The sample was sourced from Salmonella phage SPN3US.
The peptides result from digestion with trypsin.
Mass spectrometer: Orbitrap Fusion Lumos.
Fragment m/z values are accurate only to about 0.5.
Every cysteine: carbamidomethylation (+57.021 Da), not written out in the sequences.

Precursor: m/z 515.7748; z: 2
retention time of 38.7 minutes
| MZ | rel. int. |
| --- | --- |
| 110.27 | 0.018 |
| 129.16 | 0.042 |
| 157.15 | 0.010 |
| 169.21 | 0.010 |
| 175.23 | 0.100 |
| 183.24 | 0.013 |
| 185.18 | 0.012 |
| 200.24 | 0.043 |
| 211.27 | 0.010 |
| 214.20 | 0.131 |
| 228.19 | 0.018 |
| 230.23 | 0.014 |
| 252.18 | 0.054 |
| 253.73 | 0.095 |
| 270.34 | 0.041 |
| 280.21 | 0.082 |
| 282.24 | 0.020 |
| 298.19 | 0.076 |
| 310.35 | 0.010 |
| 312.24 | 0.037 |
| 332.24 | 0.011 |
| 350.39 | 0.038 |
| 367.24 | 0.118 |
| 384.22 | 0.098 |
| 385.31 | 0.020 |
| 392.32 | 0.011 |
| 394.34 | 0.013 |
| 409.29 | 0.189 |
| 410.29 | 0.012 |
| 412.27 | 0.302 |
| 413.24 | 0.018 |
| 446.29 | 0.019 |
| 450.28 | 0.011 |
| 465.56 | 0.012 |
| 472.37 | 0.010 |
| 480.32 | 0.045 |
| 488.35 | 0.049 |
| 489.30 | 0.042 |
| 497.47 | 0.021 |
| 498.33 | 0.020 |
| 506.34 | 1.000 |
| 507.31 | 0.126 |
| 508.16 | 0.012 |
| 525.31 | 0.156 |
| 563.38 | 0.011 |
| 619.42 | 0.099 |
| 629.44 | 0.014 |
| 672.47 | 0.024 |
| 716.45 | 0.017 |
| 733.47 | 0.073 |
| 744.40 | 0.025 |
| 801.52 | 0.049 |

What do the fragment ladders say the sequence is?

A precursor at m/z 515.7748 with charge 2+ means a neutral mass of 1029.535 Da.

The y ladder begins at 19.018 (water plus a proton) and is read from the C-terminus:
y1 175.23: +156.21 = R
y2 312.24: +137.01 = H
y3 409.29: +97.05 = P
y4 506.34: +97.05 = P
y5 619.42: +113.08 = L/I
y6 733.47: +114.05 = N
Going from the last y ion to the whole peptide (MH+): 297.07 = a gap consistent with C(+57.02) + H

Take a proton (1.007) as the start and read the b series from the N-terminus:
b(n) 298.19: +297.18 = a gap consistent with C(+57.02) + H
b(n) 412.27: +114.08 = N
b(n) 525.31: +113.04 = L/I

Combined: {297.18}NLPPHR. These steps give only the mass of each gap. L = Leu or Ile.

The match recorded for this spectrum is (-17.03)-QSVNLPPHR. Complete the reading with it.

297.18 = (-17.03)-QSV (calculated 297.132)
Calculated mass 1029.536 Da; observed 1029.535 Da.

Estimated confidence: secure
Labelled peaks:
175.23	y_1
253.73	y_4++
270.34	a_3
280.21	b_3-H2O
298.19	b_3
312.24	y_2
367.24	y_6++
384.22	a_4
409.29	y_3
410.29	y_3 M+1
412.27	b_4
413.24	b_4 M+1
488.35	y_4-H2O
506.34	y_4
525.31	b_5
619.42	y_5
733.47	y_6